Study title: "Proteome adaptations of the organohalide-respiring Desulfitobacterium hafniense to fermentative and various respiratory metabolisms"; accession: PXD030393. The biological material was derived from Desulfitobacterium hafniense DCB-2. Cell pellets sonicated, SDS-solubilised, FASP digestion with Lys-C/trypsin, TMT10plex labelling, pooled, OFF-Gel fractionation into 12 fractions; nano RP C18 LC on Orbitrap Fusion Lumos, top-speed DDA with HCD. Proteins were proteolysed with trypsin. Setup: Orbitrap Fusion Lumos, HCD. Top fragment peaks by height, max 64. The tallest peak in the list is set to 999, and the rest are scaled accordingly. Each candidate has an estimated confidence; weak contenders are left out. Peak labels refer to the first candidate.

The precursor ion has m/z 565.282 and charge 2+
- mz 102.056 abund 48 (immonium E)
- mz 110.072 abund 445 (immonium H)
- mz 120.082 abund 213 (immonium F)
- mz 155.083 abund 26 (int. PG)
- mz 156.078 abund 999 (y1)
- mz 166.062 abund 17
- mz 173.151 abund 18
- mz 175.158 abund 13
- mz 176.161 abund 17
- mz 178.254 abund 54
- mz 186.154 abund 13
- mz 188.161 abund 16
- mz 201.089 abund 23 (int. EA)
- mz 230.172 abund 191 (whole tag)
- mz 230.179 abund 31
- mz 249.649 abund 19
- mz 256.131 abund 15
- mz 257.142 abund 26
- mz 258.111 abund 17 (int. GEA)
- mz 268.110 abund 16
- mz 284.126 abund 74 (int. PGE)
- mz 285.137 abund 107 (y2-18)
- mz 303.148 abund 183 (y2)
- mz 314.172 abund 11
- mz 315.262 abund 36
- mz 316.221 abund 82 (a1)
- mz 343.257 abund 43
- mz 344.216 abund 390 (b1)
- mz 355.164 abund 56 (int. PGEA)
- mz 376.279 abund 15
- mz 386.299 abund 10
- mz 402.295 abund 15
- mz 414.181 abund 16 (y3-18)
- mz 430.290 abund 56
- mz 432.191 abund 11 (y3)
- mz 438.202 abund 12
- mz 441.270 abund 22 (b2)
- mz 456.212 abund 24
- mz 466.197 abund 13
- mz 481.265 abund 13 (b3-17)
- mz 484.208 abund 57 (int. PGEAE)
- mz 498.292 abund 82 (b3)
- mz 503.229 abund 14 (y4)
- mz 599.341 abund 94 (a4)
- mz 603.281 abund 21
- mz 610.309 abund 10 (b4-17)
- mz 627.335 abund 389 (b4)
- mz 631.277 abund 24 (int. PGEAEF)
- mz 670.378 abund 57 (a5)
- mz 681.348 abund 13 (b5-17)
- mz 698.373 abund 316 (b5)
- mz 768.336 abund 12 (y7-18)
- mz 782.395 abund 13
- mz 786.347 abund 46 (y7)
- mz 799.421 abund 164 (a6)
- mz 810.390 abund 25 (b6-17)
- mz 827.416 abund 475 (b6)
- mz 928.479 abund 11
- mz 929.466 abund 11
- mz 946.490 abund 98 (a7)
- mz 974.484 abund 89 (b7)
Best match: [TMT6plex]-NPGEAEFH
Assignment confidence: high, 99%
Intensity explained: 90% | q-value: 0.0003 | Species: Desulfitobacterium hafniense